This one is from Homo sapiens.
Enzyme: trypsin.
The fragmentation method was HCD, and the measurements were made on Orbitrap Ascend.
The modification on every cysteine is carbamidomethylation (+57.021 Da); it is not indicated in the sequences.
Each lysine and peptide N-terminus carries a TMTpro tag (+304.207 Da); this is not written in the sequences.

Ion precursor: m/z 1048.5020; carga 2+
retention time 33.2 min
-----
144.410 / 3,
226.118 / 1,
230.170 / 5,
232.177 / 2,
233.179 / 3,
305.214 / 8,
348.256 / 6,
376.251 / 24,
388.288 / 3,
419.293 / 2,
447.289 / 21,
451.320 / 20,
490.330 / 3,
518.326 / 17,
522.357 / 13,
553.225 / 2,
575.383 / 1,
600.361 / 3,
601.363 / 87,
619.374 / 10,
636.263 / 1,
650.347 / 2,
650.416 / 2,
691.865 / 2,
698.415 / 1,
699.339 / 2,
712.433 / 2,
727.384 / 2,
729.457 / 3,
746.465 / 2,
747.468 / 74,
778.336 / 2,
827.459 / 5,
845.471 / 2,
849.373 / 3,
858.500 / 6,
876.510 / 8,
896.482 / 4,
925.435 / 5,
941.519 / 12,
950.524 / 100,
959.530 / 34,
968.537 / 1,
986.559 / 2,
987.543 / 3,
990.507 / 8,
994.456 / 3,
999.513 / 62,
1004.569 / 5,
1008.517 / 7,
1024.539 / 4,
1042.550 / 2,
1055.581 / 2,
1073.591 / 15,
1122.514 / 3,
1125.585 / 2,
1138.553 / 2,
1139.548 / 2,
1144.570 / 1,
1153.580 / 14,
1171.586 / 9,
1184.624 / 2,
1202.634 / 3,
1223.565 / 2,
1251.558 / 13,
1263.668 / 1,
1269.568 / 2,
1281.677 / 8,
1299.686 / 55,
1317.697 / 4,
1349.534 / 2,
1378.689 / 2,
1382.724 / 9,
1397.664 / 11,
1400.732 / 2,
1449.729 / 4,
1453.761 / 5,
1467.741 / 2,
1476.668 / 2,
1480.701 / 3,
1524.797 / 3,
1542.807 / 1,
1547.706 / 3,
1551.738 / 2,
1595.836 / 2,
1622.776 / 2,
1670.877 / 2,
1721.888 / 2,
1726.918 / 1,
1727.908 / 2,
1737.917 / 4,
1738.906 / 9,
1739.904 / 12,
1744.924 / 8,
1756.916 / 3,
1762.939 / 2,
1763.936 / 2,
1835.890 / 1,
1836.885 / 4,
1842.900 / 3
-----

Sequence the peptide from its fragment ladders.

At charge 2+, a precursor m/z of 1048.5020 gives a neutral mass of 2094.989 Da.

y series, read from the C-terminus, starting from water plus a proton (19.018):
y1 451.320: +432.302 = K(+304.21)
y2 522.357: +71.037 = A
y3 650.416: +128.059 = Q
y4 747.468: +97.052 = P
y5 876.510: +129.042 = E
y6 1004.569: +128.059 = Q
y? 1397.664: +393.095 = a gap, not read here
Step from the final y ion to the whole peptide (MH+): 698.33 = a gap, not read here

In the b series, reading runs from the N-terminus and begins at a proton (1.007):
b1 376.251: +375.244 = A with the terminal +304.21
b2 447.289: +71.038 = A
b3 518.326: +71.037 = A
b4 699.339: +181.013 = T(+79.97)
b6 925.435: +226.096 = a gap, perhaps E + P
b? 1349.534: +424.099 = a gap, not read here

Given the precursor mass, the b ion at 925.435 and the y ion at 1004.569 break bonds that are 167.00 apart: S(+79.97)

Together the steps give AAAT[Phospho](226.096 Da)S[Phospho]QEPQAK, with each open stretch written as its mass.

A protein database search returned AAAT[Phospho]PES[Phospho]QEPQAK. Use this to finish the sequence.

Gap 226.096 -> PE (226.095)
Peptide mass: 2094.989 Da (calculated).

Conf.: 0.99
Peak identities:
451.320,y1
522.357,y2
650.416,y3
747.468,y4
876.510,y5
1004.569,y6
1397.664,y9
376.251,b1
447.289,b2
518.326,b3
699.339,b4
925.435,b6
1349.534,b9
729.457,y4-H2O
858.500,y5-H2O
986.559,y6-H2O
987.543,y6-NH3
1073.591,y7-H3PO4
1202.634,y8-H3PO4
1299.686,y9-H3PO4
650.347,y9-H3PO4^2+
1480.701,y10-H3PO4
1551.738,y11-H3PO4
1622.776,y12-H3PO4
601.363,b4-H3PO4
698.415,b5-H3PO4
827.459,b6-H3PO4
994.456,b7-H3PO4
1122.514,b8-H3PO4
1251.558,b9-H3PO4
1476.668,b11-H3PO4
1547.706,b12-H3PO4
348.256,a1
419.293,a2
490.330,a3
999.513,precursor-H3PO4^2+
226.118,internal-PQ
305.214,intact tag